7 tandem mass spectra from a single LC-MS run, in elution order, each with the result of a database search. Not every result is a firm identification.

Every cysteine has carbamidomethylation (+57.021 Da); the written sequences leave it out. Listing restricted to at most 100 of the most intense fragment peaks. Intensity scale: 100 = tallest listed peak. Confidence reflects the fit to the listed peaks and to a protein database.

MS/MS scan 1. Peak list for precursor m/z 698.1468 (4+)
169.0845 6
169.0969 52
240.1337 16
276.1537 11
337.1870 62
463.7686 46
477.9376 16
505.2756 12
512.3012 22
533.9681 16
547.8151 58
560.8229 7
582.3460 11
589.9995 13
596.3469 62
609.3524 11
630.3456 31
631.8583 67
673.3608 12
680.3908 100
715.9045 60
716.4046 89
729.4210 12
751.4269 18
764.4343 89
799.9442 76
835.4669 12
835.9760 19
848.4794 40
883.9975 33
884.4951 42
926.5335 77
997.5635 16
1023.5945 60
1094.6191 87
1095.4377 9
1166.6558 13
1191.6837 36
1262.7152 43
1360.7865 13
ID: KDVK(+114.04)KPAAAPAPAPAPAPAPAKPKEEK
Estimated probability: 45%
Other contenders: KDVKK(+114.04)PAAAPAPAPAPAPAPAKPKEEK 45%; another sequence or form 10%
Too few site-determining ions to place the modification firmly.
Annotated peaks, assuming the first: 169.0969 (internal PA) | 240.1337 (internal PAA) | 276.1537 (y2) | 337.1870 (internal APAP) | 463.7686 (y8 2+) | 505.2756 (internal PAPAPA) | 512.3012 (b9 2+) | 547.8151 (y10 2+) | 560.8229 (b10 2+) | 596.3469 (b11 2+) | 630.3456 (y5) | 631.8583 (y12 2+) | 680.3908 (b13 2+) | 715.9045 (y14 2+) | 716.4046 (y14 2+ isotope) | 751.4269 (y15 2+) | 764.4343 (b15 2+) | 799.9442 (y16 2+) | 835.4669 (y17 2+) | 835.9760 (y17 2+ isotope) | 848.4794 (b17 2+) | 883.9975 (y18 2+) | 884.4951 (y18 2+ isotope) | 926.5335 (y8) | 997.5635 (y9) | 1023.5945 (b9) | 1094.6191 (y10) | 1191.6837 (b11) | 1262.7152 (y12)

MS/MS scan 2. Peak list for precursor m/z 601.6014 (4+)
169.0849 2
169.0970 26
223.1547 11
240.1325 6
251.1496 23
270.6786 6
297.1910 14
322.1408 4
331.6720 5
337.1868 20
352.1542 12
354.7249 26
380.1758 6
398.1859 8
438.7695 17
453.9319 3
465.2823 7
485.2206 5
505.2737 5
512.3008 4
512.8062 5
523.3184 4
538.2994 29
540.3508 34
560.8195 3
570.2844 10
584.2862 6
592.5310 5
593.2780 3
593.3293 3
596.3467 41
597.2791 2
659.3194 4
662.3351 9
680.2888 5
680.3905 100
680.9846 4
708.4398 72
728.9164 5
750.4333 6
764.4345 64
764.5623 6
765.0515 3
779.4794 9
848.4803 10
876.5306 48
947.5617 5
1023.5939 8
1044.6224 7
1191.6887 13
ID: K(+114.04)DVKKPAAAPAPAPAPAPAPAKPK
Estimated probability: 45%
Other contenders: KDVK(+114.04)KPAAAPAPAPAPAPAPAKPK 25%; KDVKK(+114.04)PAAAPAPAPAPAPAPAKPK 20%
Too few site-determining ions to place the modification firmly.
Annotated peaks, assuming the first: 169.0970 (internal PA) | 240.1325 (internal PAA) | 270.6786 (y5 2+) | 297.1910 (internal KPA) | 337.1868 (internal APAP) | 354.7249 (y7 2+) | 438.7695 (y9 2+) | 453.9319 (b13 3+) | 465.2823 (internal PAPAK) | 505.2737 (internal PAPAPA) | 512.3008 (b9 2+) | 512.8062 (b9 2+ isotope) | 523.3184 (y5-NH3) | 540.3508 (y5) | 596.3467 (b11 2+) | 680.3905 (b13 2+) | 708.4398 (y7) | 728.9164 (b14 2+) | 764.4345 (b15 2+) | 779.4794 (y8) | 848.4803 (b17 2+) | 876.5306 (y9) | 947.5617 (y10) | 1023.5939 (b9) | 1044.6224 (y11) | 1191.6887 (b11)

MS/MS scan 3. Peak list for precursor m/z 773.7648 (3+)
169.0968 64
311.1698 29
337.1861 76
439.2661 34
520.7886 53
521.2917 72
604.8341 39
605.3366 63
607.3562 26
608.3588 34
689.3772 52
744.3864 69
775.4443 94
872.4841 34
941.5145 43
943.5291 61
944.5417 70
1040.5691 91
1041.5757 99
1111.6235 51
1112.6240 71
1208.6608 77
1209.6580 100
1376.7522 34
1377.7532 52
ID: KPAAAPAPAPAPAPAPAKPK(+114.04)EEK
Estimated probability: 90%
Other contenders: n/a
Elemental formula: C105H171N29O30
Annotated peaks: 169.0968 (internal PA) | 311.1698 (internal PAAA) | 337.1861 (internal APAP) | 439.2661 (b5) | 520.7886 (b12 2+) | 604.8341 (b14 2+) | 607.3562 (b7) | 744.3864 (y5) | 775.4443 (b9) | 872.4841 (b10) | 943.5291 (b11) | 1040.5691 (b12) | 1041.5757 (b12 isotope) | 1111.6235 (b13) | 1208.6608 (b14) | 1209.6580 (b14 isotope) | 1376.7522 (b16) | 1377.7532 (b16 isotope)

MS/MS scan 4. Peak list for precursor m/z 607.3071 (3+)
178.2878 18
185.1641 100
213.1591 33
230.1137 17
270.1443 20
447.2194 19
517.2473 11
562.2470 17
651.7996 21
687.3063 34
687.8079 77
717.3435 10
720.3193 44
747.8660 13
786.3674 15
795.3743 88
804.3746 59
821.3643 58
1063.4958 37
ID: VISSIEQK(+114.04)TSADGNEK
Estimated probability: 90%
Other contenders: n/a
Elemental formula: C74H126N22O31
Annotated peaks: 185.1641 (a2) | 213.1591 (b2) | 447.2194 (y4) | 562.2470 (y5) | 651.7996 (y11-H2O 2+) | 717.3435 (y12 2+) | 720.3193 (y7) | 795.3743 (y14-H2O 2+) | 804.3746 (y14 2+) | 821.3643 (y8) | 1063.4958 (y9)

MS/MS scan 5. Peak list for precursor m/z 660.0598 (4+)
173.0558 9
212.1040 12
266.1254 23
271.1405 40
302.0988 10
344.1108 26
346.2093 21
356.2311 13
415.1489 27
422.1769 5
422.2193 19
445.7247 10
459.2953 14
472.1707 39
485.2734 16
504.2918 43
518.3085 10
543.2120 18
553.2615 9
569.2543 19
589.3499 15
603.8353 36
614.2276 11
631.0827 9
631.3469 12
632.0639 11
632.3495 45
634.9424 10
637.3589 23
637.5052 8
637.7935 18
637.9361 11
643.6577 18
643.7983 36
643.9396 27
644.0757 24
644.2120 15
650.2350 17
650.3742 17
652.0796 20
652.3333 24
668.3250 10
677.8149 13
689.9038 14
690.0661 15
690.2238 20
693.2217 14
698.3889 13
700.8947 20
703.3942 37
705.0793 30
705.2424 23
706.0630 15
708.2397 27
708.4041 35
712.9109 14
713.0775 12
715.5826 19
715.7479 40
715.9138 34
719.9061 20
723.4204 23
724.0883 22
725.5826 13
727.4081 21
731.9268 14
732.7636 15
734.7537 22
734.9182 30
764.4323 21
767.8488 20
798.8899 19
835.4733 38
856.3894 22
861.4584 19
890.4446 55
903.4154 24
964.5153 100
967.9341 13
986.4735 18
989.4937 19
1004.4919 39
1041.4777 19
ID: HQGVMVGM(+15.99)GQKDSYVGDEAQSK(+114.04)R
Estimated probability: 50%
Other contenders: HQGVM(+15.99)VGMGQKDSYVGDEAQSK(+114.04)R 45%
Too few site-determining ions to place the modification firmly.
Annotated peaks, assuming the first: 266.1254 (b2) | 422.2193 (b4) | 504.2918 (y3) | 553.2615 (b5) | 632.3495 (y4) | 652.3333 (b6) | 668.3250 (y11-H2O 2+) | 677.8149 (b13-NH3 2+) | 703.3942 (y5) | 767.8488 (b14 2+) | 798.8899 (y13 2+) | 856.3894 (b8) | 903.4154 (b17 2+) | 967.9341 (b18 2+) | 986.4735 (y8-H2O) | 1004.4919 (y8) | 1041.4777 (b10)

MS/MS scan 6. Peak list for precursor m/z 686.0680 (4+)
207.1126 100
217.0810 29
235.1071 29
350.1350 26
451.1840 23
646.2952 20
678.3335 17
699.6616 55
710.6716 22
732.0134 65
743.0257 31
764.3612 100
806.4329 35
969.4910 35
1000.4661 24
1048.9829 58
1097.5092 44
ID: SFDTPPPPM(+15.99)DEKHNYYTSISKDR
Estimated probability: 90%
Other contenders: n/a
Elemental formula: C120H177N31O41S
Annotated peaks: 207.1126 (a2) | 217.0810 (internal DT) | 235.1071 (b2) | 350.1350 (b3) | 451.1840 (b4) | 699.6616 (y17 3+) | 732.0134 (y18 3+) | 764.3612 (y19 3+) | 806.4329 (y7) | 969.4910 (y8) | 1000.4661 (y16 2+) | 1048.9829 (y17 2+) | 1097.5092 (y18 2+)

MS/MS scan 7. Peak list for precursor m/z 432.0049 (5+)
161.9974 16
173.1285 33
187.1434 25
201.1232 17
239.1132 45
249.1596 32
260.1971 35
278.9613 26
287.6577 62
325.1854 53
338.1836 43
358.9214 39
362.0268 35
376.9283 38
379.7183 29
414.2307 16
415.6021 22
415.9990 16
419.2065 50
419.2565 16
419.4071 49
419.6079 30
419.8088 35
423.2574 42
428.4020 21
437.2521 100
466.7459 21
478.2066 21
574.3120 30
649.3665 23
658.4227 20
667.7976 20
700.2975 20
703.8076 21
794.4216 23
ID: HTVVHLACM(+15.99)CHSFHYIK
Estimated probability: 99%
Other contenders: n/a
Elemental formula: C95H142N28O24S3
Annotated peaks: 239.1132 (b2) | 260.1971 (y2) | 287.6577 (b5 2+) | 338.1836 (b3) | 379.7183 (b7 2+) | 419.2065 (parent-CH4SO 5+) | 419.4071 (parent-CH4SO 5+ isotope) | 419.6079 (parent-CH4SO 5+ 2nd isotope) | 419.8088 (parent-CH4SO 5+ 3rd isotope) | 423.2574 (y3) | 428.4020 (parent-H2O 5+) | 437.2521 (b4) | 574.3120 (b5) | 794.4216 (y6)

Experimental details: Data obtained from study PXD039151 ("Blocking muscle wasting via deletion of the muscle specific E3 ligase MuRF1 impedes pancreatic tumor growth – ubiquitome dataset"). Sample organism: Mus musculus. Sample details: material: tibialis anterior muscle (pooled); extract: diGly (K-ε-GG) ubiquitin remnant peptide enrichment. Digestion of the proteins employed trypsin. Mass spectrometer: Orbitrap Fusion Lumos. Fragmentation method: HCD.